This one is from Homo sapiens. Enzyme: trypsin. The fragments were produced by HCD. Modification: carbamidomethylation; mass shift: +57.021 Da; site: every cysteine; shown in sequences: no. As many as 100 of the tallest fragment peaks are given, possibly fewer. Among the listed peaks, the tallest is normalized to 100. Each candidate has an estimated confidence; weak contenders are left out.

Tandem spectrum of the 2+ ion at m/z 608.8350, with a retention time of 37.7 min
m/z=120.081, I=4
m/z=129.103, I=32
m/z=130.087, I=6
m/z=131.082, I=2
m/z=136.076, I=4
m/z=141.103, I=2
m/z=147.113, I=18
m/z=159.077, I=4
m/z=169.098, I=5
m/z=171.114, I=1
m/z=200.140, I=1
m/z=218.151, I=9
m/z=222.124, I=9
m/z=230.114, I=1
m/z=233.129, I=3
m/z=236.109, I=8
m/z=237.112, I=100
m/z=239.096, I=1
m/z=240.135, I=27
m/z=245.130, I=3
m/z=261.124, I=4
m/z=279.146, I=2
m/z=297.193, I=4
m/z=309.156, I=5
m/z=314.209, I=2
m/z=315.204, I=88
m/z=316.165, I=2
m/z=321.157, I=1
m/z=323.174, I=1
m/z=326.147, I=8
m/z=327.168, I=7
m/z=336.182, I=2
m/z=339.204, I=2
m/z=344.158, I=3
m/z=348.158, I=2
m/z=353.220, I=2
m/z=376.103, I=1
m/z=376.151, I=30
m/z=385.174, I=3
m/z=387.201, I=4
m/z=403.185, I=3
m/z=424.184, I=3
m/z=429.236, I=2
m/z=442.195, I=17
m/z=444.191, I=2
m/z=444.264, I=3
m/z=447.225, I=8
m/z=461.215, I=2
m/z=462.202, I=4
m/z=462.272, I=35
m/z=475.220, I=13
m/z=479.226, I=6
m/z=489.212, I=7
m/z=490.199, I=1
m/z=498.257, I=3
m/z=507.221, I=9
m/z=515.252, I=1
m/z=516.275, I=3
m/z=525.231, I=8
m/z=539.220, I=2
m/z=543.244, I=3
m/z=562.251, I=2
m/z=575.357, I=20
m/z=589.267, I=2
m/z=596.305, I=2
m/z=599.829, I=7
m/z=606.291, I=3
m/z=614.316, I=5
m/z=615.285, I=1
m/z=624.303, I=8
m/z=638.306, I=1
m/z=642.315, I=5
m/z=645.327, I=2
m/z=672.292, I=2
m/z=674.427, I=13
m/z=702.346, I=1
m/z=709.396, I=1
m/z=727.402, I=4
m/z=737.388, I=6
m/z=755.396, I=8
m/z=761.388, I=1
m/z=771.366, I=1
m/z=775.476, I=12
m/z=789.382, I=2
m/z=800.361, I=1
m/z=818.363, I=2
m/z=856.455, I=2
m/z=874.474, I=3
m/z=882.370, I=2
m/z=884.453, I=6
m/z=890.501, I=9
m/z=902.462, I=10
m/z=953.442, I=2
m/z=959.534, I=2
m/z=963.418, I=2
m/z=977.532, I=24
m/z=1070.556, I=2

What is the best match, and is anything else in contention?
{"(-17.03)-QKSDTVLFPAK": "secure"}

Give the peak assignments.
315.20 y3; 462.27 y4; 129.10 y1-H2O; 240.14 b2; 977.53 y9; 575.36 y5; 147.11 y1; 442.20 b4; 674.43 y6; 775.48 y7; 902.46 b8; 218.15 y2; 222.12 b2-H2O; 890.50 y8; 525.23 b5-H2O; 755.40 b7; 624.30 b6-H2O; 599.83 precursor-H2O 2+; 327.17 b3; 737.39 b7-H2O; 130.09 y1-NH3; 884.45 b8-H2O; 642.32 b6; 614.32 a6; 309.16 b3-H2O; 169.10 internal PA; 297.19 y3-H2O; 120.08 imm. F; 727.40 a7; 424.18 b4-H2O; 403.19 internal SDTV; 543.24 b5; 874.47 a8; 444.26 y4-H2O; 245.13 internal FP; 1070.56 b10; 429.24 internal DTVL; 314.21 internal TVL; 141.10 internal PA-CO; 316.17 internal FPA; 515.25 a5; 200.14 y2-H2O

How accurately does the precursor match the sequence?
Theoretical m/z = 608.8322, thus error = +4.5 ppm.

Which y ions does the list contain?
y1, y2, y3, y4, y5, y6, y7, y8 and y9.

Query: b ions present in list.
b2, b3, b4, b5, b6, b7, b8 and b10.

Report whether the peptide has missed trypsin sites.
No cut occurred after K2, so the count is 1.